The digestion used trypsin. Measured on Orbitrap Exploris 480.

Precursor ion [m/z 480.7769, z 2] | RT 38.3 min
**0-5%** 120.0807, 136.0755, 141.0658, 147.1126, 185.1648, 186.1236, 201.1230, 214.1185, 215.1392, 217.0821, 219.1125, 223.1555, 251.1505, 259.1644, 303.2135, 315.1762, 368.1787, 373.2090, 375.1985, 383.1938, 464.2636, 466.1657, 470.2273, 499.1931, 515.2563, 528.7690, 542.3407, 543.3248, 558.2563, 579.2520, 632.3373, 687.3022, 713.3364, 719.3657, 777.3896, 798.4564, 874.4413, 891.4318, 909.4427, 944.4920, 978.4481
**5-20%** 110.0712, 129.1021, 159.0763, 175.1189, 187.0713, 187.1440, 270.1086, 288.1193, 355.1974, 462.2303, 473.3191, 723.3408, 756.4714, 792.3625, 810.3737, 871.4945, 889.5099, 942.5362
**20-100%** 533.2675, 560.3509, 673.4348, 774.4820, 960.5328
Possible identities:
1. ADTISGLKR	high
Modifications: none
Calculated mass: 959.5400 Da
Cleavages seen: 7 of 8
Measured neutral mass: 959.539 Da
Residues the ladder does not order: G6-L7
Fragment annotation:
- a2, 159.0763
- y1, 175.1189
- b2, 187.0713
- int. TI-CO, 187.1440
- int. IS, 201.1230
- int. TI, 215.1392
- int. DT, 217.0821
- b3-H2O, 270.1086
- b3, 288.1193
- y2, 303.2135
- b4-H2O, 383.1938
- b5-H2O, 470.2273
- y4, 473.3191
- y5-H2O, 542.3407
- y5-NH3, 543.3248
- y5, 560.3509
- y6, 673.4348
- y7-H2O, 756.4714
- y7, 774.4820
- y8-H2O, 871.4945
- y8, 889.5099
Probably mixed in: NVIHGSDSVASAER (3+), giving b2 214.1185, y3 375.1985, y4 462.2303, b4 464.2636, y5 533.2675, y6 632.3373, y7 719.3657, b7 723.3408, b8 810.3737, b9 909.4427, y10 978.4481